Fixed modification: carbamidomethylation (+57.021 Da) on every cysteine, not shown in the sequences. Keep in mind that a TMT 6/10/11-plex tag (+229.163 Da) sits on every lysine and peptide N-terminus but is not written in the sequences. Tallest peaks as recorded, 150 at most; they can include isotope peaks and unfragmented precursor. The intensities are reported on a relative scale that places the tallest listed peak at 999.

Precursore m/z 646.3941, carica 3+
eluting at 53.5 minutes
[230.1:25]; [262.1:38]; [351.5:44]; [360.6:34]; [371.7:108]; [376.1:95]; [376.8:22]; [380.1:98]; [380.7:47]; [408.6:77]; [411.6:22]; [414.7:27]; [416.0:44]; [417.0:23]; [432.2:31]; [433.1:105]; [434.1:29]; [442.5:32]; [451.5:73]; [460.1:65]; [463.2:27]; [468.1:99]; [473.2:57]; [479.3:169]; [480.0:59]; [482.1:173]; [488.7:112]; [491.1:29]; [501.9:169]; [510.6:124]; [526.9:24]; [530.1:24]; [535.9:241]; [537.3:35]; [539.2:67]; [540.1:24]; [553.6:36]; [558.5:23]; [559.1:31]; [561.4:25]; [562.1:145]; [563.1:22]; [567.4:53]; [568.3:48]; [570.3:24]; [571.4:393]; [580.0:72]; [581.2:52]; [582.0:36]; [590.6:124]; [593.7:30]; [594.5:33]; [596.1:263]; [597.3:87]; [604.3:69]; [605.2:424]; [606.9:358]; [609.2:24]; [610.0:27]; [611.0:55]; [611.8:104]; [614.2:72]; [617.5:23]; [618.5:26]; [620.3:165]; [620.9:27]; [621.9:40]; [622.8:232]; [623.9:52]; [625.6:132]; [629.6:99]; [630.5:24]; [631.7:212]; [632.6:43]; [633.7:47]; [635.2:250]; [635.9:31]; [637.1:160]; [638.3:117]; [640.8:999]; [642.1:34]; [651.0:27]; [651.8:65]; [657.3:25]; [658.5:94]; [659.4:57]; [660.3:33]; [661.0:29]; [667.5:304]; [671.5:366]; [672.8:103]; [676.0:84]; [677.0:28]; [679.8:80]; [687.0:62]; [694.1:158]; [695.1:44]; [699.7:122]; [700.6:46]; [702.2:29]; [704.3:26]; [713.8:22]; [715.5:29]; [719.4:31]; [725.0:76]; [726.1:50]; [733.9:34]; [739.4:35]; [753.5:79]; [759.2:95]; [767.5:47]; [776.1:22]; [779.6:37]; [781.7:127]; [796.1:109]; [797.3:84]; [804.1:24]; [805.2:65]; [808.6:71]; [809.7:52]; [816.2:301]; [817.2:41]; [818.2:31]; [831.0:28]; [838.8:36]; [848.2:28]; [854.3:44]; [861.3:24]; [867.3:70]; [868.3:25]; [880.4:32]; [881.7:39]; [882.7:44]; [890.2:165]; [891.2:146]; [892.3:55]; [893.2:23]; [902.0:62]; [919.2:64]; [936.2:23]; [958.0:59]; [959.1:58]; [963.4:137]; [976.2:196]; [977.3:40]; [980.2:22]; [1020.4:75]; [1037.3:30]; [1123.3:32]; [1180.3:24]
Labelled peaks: 376.1 (y1 +K), 596.1 (y3 +GY), 676.0 (y10^2+), 479.3 (b4^2+), 535.9 (b5^2+ +L), 571.4 (b6^2+ +A), 606.9 (b7^2+ +A), 671.5 (b8^2+ +E), 781.7 (b10^2+ +GY), 640.8 (precursor-H2O^3+), 597.3 (y3 isotope)
Top candidate: KLQELAAEGYK
ID confidence: 99%
Alternative assignments: n/a
Elemental formula: C80[13C]12H152N17[15N]3O24
Theoretical neutral mass: 1936.1602 Da
Error: +0.1 ppm
Bonds covered: 7 of 10
Protein's organism: Mus musculus
Measured neutral mass: 1936.160 Da
Residues whose order the peaks leave open: L2-E4, G9-Y10

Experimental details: The sample is from Mus musculus. The proteins underwent trypsin digestion. The fragments were produced by CID. MS2 resolution: low (0.5 m/z tolerance).